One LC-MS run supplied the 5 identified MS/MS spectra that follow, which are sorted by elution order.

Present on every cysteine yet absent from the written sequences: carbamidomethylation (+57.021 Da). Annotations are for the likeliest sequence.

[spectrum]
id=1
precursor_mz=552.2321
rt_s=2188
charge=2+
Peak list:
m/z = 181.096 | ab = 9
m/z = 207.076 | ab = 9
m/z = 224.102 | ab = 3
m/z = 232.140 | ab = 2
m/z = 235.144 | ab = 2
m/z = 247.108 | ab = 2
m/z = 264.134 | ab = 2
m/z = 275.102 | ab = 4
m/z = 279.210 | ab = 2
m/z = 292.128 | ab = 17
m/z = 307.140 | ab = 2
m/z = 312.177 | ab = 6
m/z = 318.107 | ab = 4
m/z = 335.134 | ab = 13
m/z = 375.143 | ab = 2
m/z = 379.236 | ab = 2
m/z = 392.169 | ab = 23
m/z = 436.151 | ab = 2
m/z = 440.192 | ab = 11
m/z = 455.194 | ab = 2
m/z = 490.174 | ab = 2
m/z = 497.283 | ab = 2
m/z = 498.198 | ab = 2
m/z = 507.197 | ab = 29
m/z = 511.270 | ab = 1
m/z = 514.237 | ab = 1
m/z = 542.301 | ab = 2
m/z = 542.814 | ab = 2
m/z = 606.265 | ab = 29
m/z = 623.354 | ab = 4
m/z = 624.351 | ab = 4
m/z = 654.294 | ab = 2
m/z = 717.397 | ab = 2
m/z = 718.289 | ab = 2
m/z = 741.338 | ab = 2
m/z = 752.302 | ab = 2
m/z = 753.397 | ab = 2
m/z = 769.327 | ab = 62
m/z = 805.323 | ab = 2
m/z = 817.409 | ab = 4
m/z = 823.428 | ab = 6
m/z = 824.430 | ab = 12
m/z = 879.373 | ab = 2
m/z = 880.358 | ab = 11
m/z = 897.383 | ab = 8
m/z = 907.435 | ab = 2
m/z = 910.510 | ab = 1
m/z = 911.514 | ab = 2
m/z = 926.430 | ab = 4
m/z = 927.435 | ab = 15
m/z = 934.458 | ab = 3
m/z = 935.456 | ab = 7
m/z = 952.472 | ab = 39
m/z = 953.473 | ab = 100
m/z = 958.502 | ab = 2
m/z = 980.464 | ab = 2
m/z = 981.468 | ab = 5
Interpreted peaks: {"207.08": "b1", "232.14": "y2", "264.13": "int. QY-CO", "292.13": "int. QY", "307.14": "a2", "318.11": "b2-NH3", "335.13": "b2", "375.14": "y3-NH3", "392.17": "y3", "440.19": "y7-H2O(2+)", "490.17": "y4-NH3", "498.20": "b3", "507.20": "y4", "606.27": "y5", "752.30": "y6-NH3", "769.33": "y6", "879.37": "y7-H2O", "880.36": "y7-NH3", "897.38": "y7"}
ID: [Carbamyl]-YQYVDCGR
Est. probability: 0.99
Alternatives: none close
PTMs: carbamylation on the N-terminus | Intensity explained: 47% | Bonds covered: 6 of 7 | Measured neutral mass: 1102.450 Da

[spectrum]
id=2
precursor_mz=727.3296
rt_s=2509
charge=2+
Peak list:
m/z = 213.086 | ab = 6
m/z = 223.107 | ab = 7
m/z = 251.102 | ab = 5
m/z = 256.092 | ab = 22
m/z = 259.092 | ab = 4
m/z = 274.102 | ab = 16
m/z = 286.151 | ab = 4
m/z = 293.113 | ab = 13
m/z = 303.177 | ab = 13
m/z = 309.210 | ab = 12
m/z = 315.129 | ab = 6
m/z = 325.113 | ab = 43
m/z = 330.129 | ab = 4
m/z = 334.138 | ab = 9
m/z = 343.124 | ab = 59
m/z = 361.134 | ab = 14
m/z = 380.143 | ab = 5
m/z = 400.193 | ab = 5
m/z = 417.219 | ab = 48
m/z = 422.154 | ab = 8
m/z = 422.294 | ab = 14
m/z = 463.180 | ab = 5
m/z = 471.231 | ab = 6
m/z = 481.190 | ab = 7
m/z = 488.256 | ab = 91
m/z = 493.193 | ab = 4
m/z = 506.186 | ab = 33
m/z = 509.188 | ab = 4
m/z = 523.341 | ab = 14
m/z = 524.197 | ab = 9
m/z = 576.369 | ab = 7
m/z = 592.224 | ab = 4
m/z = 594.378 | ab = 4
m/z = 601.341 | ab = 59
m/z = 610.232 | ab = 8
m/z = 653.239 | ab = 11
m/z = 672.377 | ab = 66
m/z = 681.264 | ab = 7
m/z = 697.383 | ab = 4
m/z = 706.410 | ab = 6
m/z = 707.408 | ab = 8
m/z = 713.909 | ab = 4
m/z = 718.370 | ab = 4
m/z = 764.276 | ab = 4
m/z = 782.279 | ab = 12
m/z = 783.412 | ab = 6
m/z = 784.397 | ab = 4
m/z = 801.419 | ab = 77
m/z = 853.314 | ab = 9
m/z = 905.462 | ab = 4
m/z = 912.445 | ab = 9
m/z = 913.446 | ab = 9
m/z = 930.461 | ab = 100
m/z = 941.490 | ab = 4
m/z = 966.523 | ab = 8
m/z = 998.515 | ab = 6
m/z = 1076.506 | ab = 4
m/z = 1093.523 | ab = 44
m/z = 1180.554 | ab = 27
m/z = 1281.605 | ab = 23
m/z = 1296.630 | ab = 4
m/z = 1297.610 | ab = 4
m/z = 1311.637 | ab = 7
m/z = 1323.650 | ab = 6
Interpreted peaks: {"223.11": "int. SY-CO", "251.10": "int. SY", "256.09": "b2-H2O", "259.09": "int. EE", "274.10": "b2", "286.15": "y2-NH3", "293.11": "int. YE", "303.18": "y2", "330.13": "int. EEA", "343.12": "b3-H2O", "361.13": "b3", "380.14": "int. SYE", "400.19": "y3-NH3", "417.22": "y3", "422.15": "int. YEE", "471.23": "y4-NH3", "481.19": "int. TSYE", "488.26": "y4", "493.19": "int. YEEA", "506.19": "b4-H2O", "509.19": "int. SYEE", "524.20": "b4", "601.34": "y5", "653.24": "b5", "672.38": "y6", "764.28": "b6-H2O", "782.28": "b6", "783.41": "y7-H2O", "784.40": "y7-NH3", "801.42": "y7", "853.31": "b7", "912.45": "y8-H2O", "913.45": "y8-H2O+i", "930.46": "y8", "1076.51": "y9-NH3", "1093.52": "y9", "1180.55": "y10", "1281.61": "y11"}
ID: [Carbamyl]-ETSYEEALANQR
Est. probability: 0.99
Alternatives: none close
PTMs: carbamylation on the N-terminus | Intensity explained: 80% | Bonds covered: 10 of 11 | Measured neutral mass: 1452.645 Da

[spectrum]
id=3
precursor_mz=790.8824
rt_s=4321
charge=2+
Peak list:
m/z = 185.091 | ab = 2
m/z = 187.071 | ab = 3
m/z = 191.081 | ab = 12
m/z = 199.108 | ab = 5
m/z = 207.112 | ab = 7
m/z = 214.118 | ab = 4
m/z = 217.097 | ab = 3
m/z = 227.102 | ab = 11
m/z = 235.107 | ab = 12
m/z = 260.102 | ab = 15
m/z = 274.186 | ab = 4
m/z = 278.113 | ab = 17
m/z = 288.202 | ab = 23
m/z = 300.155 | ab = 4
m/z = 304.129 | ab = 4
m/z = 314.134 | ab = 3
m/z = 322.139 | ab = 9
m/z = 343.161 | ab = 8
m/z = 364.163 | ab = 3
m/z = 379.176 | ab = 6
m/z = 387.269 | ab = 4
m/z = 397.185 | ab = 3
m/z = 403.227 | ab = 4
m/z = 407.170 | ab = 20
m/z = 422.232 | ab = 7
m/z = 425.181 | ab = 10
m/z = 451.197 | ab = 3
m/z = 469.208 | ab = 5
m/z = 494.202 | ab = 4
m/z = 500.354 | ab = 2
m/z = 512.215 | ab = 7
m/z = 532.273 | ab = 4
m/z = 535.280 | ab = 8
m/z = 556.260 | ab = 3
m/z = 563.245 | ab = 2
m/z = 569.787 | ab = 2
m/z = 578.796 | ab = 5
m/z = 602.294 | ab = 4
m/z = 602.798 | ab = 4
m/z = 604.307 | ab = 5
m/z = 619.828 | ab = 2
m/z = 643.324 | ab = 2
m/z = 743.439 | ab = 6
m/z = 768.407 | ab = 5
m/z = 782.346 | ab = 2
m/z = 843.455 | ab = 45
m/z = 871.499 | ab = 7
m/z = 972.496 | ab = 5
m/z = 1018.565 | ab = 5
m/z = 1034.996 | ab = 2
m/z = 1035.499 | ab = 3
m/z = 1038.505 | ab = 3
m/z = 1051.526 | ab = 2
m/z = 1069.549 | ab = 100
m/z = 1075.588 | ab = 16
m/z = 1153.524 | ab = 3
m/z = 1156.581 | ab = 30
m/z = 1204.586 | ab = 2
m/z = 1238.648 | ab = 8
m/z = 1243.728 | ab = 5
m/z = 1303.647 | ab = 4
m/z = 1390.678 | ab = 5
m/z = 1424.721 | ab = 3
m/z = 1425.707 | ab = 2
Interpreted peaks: {"185.09": "int. SP", "191.08": "b1", "199.11": "int. PT", "207.11": "int. SF-CO", "217.10": "int. SF-H2O", "227.10": "int. PE", "235.11": "int. SF", "260.10": "b2-H2O", "278.11": "b2", "288.20": "y2", "304.13": "int. SFS-H2O", "314.13": "int. SPE", "322.14": "int. SFS", "397.19": "a3", "403.23": "y3", "407.17": "b3-H2O", "422.23": "y7(2+)", "425.18": "b3", "494.20": "b4-H2O", "512.22": "b4", "532.27": "y4", "535.28": "y9(2+)", "556.26": "int. PTLED", "569.79": "y10-H2O(2+)", "578.80": "y10(2+)", "643.32": "y11-H2O(2+)", "843.46": "y7", "972.50": "y8", "1069.55": "y9", "1156.58": "y10", "1303.65": "y11", "1390.68": "y12"}
ID: [Carbamyl]-FSFSPEPTLEDIR
Est. probability: 0.99
Alternatives: none close
PTMs: carbamylation on the N-terminus | Intensity explained: 74% | Bonds covered: 9 of 12 | Measured neutral mass: 1579.750 Da

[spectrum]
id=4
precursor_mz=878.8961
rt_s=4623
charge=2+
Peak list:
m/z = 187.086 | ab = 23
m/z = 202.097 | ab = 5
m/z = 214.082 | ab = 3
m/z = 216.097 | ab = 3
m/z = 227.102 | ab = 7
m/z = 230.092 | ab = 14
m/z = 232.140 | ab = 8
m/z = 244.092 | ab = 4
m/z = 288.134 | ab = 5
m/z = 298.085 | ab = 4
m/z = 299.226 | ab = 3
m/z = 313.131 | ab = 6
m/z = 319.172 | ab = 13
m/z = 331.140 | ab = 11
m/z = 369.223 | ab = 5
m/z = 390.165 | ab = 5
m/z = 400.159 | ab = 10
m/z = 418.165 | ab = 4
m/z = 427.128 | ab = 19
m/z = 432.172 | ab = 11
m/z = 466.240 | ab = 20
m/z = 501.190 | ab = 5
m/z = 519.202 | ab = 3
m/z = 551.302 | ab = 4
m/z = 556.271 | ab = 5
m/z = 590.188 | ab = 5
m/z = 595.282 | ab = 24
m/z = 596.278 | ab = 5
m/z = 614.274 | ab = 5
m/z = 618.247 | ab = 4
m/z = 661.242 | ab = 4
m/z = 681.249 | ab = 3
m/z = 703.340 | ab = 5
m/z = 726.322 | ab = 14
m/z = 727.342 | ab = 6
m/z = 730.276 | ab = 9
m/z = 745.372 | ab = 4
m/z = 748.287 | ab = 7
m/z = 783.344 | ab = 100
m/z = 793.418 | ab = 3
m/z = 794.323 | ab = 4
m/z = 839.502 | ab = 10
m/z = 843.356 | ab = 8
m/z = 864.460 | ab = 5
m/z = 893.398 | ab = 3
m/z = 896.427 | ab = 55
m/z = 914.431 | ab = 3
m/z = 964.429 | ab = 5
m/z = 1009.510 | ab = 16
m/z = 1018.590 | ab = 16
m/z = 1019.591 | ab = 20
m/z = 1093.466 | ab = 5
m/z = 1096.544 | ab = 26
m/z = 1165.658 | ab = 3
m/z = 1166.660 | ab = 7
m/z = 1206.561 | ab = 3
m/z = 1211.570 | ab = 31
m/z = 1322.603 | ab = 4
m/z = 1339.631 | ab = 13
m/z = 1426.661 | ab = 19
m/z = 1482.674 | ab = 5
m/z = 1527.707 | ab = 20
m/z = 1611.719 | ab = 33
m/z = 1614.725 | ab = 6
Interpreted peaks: {"202.10": "a1", "216.10": "int. SQ", "230.09": "b1", "232.14": "y2", "244.09": "int. QD", "313.13": "b2-H2O", "319.17": "y3", "331.14": "b2", "400.16": "b3-H2O", "432.17": "int. TSQD", "466.24": "y4", "595.28": "y5", "726.32": "y6", "730.28": "b6-H2O", "748.29": "b6", "783.34": "y7", "843.36": "b7-H2O", "896.43": "y8", "1009.51": "y9", "1096.54": "y10", "1211.57": "y11", "1322.60": "y12-NH3", "1339.63": "y12", "1426.66": "y13", "1527.71": "y14"}
ID: [Carbamyl]-WTSQDSLLGMEFSGR
Est. probability: 0.99
Alternatives: none close
PTMs: carbamylation on the N-terminus | Intensity explained: 63% | Bonds covered: 13 of 14 | Measured neutral mass: 1755.778 Da

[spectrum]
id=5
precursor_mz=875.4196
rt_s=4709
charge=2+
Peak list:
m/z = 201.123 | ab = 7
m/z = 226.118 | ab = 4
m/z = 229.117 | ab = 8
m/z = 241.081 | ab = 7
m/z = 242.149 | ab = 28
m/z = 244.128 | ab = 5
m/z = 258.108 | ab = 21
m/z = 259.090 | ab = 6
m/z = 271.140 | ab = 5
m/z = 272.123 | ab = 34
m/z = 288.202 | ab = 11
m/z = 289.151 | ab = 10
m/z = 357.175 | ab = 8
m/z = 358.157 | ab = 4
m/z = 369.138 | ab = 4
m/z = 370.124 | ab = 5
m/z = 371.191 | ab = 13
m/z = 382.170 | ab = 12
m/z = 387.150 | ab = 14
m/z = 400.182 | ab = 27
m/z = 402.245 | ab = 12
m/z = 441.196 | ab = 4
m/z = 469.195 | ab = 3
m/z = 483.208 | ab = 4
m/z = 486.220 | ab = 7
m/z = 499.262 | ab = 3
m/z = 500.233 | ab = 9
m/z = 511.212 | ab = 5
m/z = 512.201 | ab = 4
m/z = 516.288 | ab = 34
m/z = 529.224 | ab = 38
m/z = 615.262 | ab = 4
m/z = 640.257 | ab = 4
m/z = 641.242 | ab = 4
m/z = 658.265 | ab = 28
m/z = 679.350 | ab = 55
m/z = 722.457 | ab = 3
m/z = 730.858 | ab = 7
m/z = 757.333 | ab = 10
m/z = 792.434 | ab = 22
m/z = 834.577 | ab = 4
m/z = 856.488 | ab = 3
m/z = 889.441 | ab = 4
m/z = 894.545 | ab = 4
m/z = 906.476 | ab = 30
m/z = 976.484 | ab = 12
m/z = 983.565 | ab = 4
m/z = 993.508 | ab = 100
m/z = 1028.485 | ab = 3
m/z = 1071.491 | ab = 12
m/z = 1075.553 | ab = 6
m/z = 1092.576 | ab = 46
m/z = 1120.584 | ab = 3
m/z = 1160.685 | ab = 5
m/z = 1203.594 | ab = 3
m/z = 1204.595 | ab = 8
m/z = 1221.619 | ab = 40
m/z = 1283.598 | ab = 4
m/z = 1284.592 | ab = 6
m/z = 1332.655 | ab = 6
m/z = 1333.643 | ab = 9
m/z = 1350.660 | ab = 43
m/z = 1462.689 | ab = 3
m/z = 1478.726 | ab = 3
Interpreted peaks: {"201.12": "int. EV-CO", "229.12": "int. EV", "241.08": "int. EE-H2O", "242.15": "int. LQ", "244.13": "a2", "258.11": "int. QE", "259.09": "int. EE", "272.12": "b2", "288.20": "y2", "358.16": "int. EEV", "369.14": "int. QEE-H2O", "371.19": "int. LQE", "382.17": "b3-H2O", "387.15": "int. QEE", "400.18": "b3", "402.25": "y3", "486.22": "int. QEEV", "499.26": "y4-NH3", "500.23": "int. LQEE", "511.21": "b4-H2O", "512.20": "b4-NH3", "516.29": "y4", "529.22": "b4", "640.26": "b5-H2O", "641.24": "b5-NH3", "658.27": "b5", "679.35": "y5", "730.86": "y12-H2O(2+)", "757.33": "b6", "792.43": "y6", "906.48": "y7", "976.48": "y8-NH3", "993.51": "y8", "1071.49": "b9", "1075.55": "y9-NH3", "1092.58": "y9", "1204.60": "y10-NH3", "1221.62": "y10", "1332.66": "y11-H2O", "1333.64": "y11-NH3", "1350.66": "y11", "1478.73": "y12"}
ID: [Carbamyl]-DLQEEVSNLYNNIR
Est. probability: 0.99
Alternatives: none close
PTMs: carbamylation on the N-terminus | Intensity explained: 89% | Bonds covered: 11 of 13 | Measured neutral mass: 1748.825 Da

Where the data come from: Source organism: Homo sapiens. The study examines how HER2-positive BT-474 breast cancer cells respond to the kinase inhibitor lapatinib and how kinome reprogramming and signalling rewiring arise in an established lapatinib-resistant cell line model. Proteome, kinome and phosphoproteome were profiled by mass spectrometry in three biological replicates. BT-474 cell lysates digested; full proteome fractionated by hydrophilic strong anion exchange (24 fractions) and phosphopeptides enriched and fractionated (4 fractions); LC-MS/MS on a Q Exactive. Sample conditions: strain: BT-474; material: cultured breast cancer cells; extract: full proteome, hydrophilic strong anion exchange fractionation; fraction: 16. Digest: trypsin. Note that fragmentation was by HCD.